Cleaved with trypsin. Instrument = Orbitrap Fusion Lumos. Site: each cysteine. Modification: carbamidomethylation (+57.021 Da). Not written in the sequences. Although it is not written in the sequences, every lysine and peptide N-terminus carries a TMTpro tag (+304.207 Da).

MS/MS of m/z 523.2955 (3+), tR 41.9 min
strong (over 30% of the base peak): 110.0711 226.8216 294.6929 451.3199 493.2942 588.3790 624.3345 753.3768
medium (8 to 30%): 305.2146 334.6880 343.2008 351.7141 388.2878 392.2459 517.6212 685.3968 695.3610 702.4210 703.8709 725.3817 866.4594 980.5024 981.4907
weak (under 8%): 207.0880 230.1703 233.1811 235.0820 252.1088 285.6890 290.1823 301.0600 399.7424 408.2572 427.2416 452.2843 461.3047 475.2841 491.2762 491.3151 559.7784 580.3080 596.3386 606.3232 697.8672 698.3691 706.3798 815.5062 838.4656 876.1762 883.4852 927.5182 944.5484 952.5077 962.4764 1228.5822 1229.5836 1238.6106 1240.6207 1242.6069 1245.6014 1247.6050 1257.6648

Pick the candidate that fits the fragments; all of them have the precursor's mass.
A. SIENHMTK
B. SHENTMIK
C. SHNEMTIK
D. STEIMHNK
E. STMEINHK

Option E. b and y ions matched in the spectrum: 2 for A, 2 for B, 2 for C, 6 for D and 14 for E.

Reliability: very strong
Peak labels:
H immonium	110.07
int. NH	252.11
y2++	294.69
tag ion	305.21
y3-NH3++	343.20
y3++	351.71
b1	392.25
y4-NH3++	399.74
y4++	408.26
y1	451.32
b2-H2O	475.28
b2	493.29
precursor-NH3+++	517.62
y7-NH3++	580.31
y2	588.38
a3	596.34
b3-H2O	606.32
b3	624.33
y3-NH3	685.40
y3	702.42
a4	725.38
b4	753.38
y4	815.51
a5	838.47
b5	866.46
y5-NH3	927.52
y5	944.55
a6	952.51
b6	980.50